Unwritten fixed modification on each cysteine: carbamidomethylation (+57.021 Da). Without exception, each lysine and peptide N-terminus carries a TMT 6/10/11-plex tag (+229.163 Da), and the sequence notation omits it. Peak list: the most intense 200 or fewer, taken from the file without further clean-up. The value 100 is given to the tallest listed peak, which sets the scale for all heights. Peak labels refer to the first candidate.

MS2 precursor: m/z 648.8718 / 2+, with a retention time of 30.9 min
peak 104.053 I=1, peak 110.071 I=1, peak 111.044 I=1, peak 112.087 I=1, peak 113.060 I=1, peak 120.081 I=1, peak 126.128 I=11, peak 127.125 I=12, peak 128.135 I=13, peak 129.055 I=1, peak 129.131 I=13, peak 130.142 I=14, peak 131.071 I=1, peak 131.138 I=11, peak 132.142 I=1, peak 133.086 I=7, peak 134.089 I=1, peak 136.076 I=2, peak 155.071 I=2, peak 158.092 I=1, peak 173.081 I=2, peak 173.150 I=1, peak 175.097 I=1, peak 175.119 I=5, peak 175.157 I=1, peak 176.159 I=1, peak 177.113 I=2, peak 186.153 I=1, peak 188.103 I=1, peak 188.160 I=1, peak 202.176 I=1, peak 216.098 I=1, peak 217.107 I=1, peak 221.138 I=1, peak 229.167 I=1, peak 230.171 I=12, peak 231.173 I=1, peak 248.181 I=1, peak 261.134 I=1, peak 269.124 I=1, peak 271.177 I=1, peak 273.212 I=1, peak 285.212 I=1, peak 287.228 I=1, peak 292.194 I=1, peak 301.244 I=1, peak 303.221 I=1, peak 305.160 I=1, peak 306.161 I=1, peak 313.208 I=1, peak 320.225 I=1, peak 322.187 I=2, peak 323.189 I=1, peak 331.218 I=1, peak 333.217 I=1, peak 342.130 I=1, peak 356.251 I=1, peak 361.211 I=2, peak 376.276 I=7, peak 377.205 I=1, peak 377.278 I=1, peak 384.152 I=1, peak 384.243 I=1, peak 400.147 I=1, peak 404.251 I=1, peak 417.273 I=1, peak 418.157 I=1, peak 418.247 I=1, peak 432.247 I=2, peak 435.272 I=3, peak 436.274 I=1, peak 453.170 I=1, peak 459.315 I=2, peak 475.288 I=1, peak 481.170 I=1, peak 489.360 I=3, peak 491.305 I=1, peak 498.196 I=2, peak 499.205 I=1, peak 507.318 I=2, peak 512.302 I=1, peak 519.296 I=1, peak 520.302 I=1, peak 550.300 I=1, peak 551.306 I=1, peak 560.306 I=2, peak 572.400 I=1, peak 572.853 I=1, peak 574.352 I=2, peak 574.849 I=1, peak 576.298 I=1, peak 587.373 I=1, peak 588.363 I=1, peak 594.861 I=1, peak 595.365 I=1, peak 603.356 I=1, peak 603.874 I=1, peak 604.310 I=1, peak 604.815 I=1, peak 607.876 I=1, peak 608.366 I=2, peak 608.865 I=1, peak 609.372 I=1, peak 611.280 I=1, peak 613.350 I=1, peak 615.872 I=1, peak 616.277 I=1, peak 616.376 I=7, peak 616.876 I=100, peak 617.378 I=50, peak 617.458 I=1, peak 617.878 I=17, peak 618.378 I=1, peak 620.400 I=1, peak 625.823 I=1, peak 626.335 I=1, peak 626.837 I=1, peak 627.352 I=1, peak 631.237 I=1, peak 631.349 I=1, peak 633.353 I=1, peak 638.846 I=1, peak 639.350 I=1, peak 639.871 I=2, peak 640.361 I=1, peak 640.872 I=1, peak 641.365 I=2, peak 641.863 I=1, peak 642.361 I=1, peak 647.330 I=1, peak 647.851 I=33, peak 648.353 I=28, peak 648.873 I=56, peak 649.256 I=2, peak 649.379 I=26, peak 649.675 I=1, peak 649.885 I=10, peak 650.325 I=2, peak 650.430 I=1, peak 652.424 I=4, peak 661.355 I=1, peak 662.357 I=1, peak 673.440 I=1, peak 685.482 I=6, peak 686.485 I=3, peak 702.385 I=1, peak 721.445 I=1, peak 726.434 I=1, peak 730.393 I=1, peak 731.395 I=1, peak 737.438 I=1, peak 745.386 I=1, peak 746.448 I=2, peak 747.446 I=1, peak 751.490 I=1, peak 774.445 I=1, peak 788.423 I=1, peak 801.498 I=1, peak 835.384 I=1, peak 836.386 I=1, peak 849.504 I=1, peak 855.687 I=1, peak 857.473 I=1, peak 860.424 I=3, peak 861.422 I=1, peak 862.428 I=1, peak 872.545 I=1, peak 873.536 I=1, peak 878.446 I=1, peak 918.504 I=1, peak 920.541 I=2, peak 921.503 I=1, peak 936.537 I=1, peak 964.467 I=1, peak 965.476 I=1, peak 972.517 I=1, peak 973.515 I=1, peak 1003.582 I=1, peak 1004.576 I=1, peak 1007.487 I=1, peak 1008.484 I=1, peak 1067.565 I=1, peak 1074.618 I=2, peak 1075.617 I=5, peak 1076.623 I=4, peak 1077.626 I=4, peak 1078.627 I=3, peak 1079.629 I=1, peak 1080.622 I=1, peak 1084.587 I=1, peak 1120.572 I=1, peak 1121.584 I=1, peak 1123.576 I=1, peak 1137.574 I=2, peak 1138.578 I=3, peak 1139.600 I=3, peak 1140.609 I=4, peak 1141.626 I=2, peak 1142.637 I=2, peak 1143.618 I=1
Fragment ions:
immonium M 104.05
reporter 126.13
reporter 127.13
reporter 128.14
reporter 129.13
reporter 130.14
reporter 131.14
reporter isotope 132.14
cleaved tag 230.17
cleaved tag isotope 231.17
a1 333.22
b1 361.21
y1 376.28
y1 isotope 377.28
a2 404.25
b2 432.25
y2-64 459.32
b3 560.31
y3-64 572.40
prec-64(2+) 616.88
prec-64(2+) isotope 617.38
prec-64(2+) 2nd isotope 617.88
prec-64(2+) 3rd isotope 618.38
prec-18(2+) 639.87
prec-17(2+) 640.36
prec(2+) 648.87
prec(2+) isotope 649.38
prec(2+) 2nd isotope 649.89
b4 661.36
b4 isotope 662.36
y4-64 673.44
y4 737.44
a5 746.45
a5 isotope 747.45
b5 774.45
y5-64 801.50
b6-64 857.47
y6-64 872.55
y6 936.54
Assignment: MAQTIM[+15.9949]K, probability 80%; or M[+15.9949]AQTIMK, probability 5%
Protein: V-type proton ATPase subunit D (Atp6v1d, P57746)
Location: 14-20
Species: Mus musculus
Precursor neutral mass: 1295.729 Da

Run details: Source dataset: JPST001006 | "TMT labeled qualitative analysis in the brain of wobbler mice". Sample origin: Mus musculus. The study compares brain proteomes of wobbler mice, a model of amyotrophic lateral sclerosis (ALS), with wild-type littermates. Samples were TMT-labelled, pooled and fractionated at high pH; each run is one fraction of the pooled mixture. Sample conditions: material: brain; tmt mix: wobbler and wild type; fraction: 5. The proteins underwent trypsin digestion. Data acquired on Q Exactive.